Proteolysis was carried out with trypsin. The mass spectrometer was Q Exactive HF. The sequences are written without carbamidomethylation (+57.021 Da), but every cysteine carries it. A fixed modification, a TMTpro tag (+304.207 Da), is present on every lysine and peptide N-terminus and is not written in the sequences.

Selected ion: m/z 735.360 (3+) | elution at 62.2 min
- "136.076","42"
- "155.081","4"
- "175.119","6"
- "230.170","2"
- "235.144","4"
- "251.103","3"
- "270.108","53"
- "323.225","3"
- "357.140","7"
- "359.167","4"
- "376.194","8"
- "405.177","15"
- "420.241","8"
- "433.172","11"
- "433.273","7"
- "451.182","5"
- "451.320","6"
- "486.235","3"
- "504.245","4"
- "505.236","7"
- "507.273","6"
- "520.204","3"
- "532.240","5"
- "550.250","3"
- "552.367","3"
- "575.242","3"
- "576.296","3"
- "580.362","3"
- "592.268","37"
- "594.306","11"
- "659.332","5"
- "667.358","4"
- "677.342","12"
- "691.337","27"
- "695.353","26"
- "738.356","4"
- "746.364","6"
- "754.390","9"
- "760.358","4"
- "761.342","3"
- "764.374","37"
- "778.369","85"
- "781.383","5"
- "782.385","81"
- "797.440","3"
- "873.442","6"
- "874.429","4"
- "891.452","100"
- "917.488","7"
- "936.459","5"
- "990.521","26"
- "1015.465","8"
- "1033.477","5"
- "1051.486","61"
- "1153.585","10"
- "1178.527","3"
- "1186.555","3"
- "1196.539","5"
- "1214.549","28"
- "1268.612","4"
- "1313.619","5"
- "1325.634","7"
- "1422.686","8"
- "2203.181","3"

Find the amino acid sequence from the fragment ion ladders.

From precursor m/z 735.360 and charge 3+, the neutral mass comes to 2203.058 Da.

y-ion series, C-terminus onward, starting at 19.018 (water plus a proton):
y1 175.119: +156.101 = R
y3 376.194: +201.075 = a gap, perhaps N + S
y4 505.236: +129.042 = E
y5 592.268: +87.032 = S
y6 691.337: +99.069 = V
y7 778.369: +87.032 = S
y8 891.452: +113.083 = L/I
y9 990.521: +99.069 = V
y10 1153.585: +163.064 = Y
y11 1268.612: +115.027 = D
y12 1325.634: +57.022 = G
y13 1422.686: +97.052 = P
Whole peptide (MH+) minus the last y ion: 781.38 = residues not identified by this step

From the N-terminus, the b series, with one proton (1.007) as its origin:
b1 420.241: +419.234 = D with the terminal +304.21
b2 507.273: +87.032 = S
b3 594.306: +87.033 = S
b4 695.353: +101.047 = T
b5 782.385: +87.032 = S
b7 936.459: +154.074 = a gap, perhaps G + P
b8 1051.486: +115.027 = D
b9 1214.549: +163.063 = Y
b10 1313.619: +99.070 = V

Combined: DSSTSPGDYVLSVSE{201.075}R. These steps give only the mass of each gap. Each L may be isoleucine.

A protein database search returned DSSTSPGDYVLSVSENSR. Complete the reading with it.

- NS: calculated 201.075, observed 201.075
Whole peptide: calculated 2203.057 Da, measured 2203.058.

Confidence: almost certain
Ions assigned: 175.119 y1 +R | 376.194 y3 +NS | 505.236 y4 +E | 592.268 y5 +S | 691.337 y6 +V | 778.369 y7 +S | 891.452 y8 +L | 990.521 y9 +V | 1153.585 y10 +Y | 1268.612 y11 +D | 1325.634 y12 +G | 1422.686 y13 +P | 420.241 b1 +D | 507.273 b2 +S | 594.306 b3 +S | 695.353 b4 +T | 782.385 b5 +S | 936.459 b7 +PG | 1051.486 b8 +D | 1214.549 b9 +Y | 1313.619 b10 +V | 359.167 y3-NH3 | 575.242 y5-NH3 | 760.358 y7-H2O | 761.342 y7-NH3 | 873.442 y8-H2O | 874.429 y8-NH3 | 746.364 y14-H2O^2+ | 576.296 b3-H2O | 677.342 b4-H2O | 764.374 b5-H2O | 1033.477 b8-H2O | 1196.539 b9-H2O | 667.358 a4 | 754.390 a5 | 1186.555 a9 | 155.081 int. PG | 270.108 int. PGD | 357.140 int. SPGD | 433.172 int. PGDY | 532.240 int. PGDYV | 136.076 imm(Y)